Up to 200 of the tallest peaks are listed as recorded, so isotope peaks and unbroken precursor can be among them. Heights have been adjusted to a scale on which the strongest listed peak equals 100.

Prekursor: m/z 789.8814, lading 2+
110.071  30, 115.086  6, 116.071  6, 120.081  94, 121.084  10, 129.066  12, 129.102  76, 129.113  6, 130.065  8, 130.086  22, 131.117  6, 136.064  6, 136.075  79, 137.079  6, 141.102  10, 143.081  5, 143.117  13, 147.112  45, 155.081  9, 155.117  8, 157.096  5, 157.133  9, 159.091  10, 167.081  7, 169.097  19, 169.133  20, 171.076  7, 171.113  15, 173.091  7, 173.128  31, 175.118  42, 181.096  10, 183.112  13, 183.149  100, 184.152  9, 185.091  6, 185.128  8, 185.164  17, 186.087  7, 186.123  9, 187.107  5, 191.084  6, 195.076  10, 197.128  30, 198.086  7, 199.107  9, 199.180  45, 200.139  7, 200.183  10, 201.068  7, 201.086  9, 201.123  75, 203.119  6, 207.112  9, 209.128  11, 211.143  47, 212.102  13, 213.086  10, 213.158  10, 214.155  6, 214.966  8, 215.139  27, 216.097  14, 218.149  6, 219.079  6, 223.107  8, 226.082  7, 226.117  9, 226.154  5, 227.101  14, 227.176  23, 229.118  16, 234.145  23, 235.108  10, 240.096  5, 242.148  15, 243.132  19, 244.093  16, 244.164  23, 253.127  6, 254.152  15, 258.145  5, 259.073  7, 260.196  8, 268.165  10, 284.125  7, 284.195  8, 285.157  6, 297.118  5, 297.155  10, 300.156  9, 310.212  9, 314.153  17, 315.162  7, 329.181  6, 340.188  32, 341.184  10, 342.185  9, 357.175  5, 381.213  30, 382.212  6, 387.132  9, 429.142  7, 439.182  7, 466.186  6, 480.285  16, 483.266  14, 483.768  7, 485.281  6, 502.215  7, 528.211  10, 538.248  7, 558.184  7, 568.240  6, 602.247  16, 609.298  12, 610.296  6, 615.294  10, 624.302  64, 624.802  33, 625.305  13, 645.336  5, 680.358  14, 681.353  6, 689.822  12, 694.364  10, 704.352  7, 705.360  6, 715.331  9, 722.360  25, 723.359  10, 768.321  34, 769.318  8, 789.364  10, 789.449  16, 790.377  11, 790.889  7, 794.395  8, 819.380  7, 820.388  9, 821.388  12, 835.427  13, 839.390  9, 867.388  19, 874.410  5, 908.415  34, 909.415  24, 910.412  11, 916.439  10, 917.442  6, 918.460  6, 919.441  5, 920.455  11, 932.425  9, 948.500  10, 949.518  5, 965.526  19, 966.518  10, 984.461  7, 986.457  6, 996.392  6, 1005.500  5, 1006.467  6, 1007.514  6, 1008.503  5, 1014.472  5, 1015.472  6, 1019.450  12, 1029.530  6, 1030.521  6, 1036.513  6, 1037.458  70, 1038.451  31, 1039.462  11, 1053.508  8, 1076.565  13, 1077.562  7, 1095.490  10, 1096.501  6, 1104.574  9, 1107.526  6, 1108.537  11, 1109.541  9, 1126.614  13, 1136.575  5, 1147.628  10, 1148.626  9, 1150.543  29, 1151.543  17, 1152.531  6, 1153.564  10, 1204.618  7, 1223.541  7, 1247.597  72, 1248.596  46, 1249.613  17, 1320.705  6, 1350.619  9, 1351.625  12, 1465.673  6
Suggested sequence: LSMPIEC(+125.05)AEVFSK
Confidence: 99%
Modifications: N-ethylmaleimide on C7 | Elemental formula: C70H111N15O22S2 | Calculated mass: 1577.7470 Da | Share of listed intensity explained: 36% | Backbone bonds with an ion: 11 of 12 | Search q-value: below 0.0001 | Source protein: Ryanodine receptor 2 (Ryr2, B0LPN4) | Position in protein: 1297-1309 | Species: Rattus norvegicus
Identified fragments: immonium F (120.081) | immonium F M+1 (121.084) | y1-H2O (129.102) | y1-NH3 (130.086) | y1 (147.112) | a2 (173.128) | b2-H2O (183.112) | b2 (201.123) | y2 (234.145) | int. AEV (300.156) | b3-H2O (314.153) | int. PIE (340.188) | int. MPI (342.185) | y3 (381.213) | int. EC(+125.05)A (429.142) | y4 (480.285) | int. C(+125.05)AEV (528.211) | int. EC(+125.05)AE (558.184) | int. PIEC(+125.05) (568.240) | y10-H2O++ (615.294) | y10++ (624.302) | y10++ M+1 (624.802) | y10++ M+2 (625.305) | y6 (680.358) | y11++ (689.822) | int. PIEC(+125.05)AE (768.321) | int. PIEC(+125.05)AE M+1 (769.318) | y7 (908.415) | y7 M+1 (909.415) | y7 M+2 (910.412) | y8-H2O (1019.450) | y8 (1037.458) | y9 (1150.543) | y9 M+1 (1151.543) | y10 (1247.597) | y10 M+1 (1248.596) | y12 (1465.673)

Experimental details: Organism: Rattus norvegicus. The sample: material: cardiac mitochondria; treatment: ex vivo ischemia-reperfusion; medium: hyperglycemic Krebs-Henseleit buffer. The peptides come from proteins digested with trypsin. Analysis was carried out on Q Exactive HF.